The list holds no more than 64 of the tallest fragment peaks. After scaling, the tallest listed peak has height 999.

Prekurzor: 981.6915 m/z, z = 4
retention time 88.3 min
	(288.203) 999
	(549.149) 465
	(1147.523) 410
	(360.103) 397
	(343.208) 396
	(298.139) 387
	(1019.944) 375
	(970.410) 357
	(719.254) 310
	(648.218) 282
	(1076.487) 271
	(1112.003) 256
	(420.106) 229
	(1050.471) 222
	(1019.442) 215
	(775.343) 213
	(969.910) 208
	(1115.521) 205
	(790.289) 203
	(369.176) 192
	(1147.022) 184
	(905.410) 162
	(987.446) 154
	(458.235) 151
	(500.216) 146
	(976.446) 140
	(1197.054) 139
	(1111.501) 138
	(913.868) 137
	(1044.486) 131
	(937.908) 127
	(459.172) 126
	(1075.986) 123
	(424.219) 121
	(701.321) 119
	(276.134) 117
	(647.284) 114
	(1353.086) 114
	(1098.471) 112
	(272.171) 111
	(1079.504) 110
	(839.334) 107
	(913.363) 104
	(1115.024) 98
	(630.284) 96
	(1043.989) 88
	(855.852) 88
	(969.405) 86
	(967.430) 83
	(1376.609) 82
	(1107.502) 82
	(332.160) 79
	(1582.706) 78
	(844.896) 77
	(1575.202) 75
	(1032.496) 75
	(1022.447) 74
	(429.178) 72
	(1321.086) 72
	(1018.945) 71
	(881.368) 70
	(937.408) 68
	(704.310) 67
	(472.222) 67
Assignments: y2 (288.203), b3 (298.139), internal PSF (332.160), b4 (369.176), internal PEAM (429.178), a5 (472.222), b5 (500.216), b6 (647.284), internal PEAMFQ (704.310), b7 (775.343), y6 (839.334), y7 (967.430), y16++ (1022.447), y27+++ (1050.471), y8 (1098.471), y18++ (1107.502), y23-CH4SO++ (1321.086), y23++ (1353.086), y27++ (1575.202)
Best match: APEAMFQPSFLGM[Oxidation]ESAGIHETTYNSIMKC[Cysteinyl]DVDIR
Conf.: 0.35
Runners-up: something else [0.65]
Neutral mass: 3922.737 Da

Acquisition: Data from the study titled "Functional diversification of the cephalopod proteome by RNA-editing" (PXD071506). Species listed for the study: Homo sapiens and Doryteuthis pealeii. The study examines how extensive ADAR-mediated RNA editing (protein recoding) in the squid Doryteuthis pealeii reshapes the proteome, covering protein abundance, stability, subcellular localization, post-translational modifications and enzyme activity. It uses multi-protease abundance proteomics, phosphoproteomics and solvent-shift assays, with follow-up functional work on edited variants of the E3 ligase MARCHF5. Digest: trypsin. Fragmentation was carried out by HCD, with Orbitrap Exploris 480 as the instrument.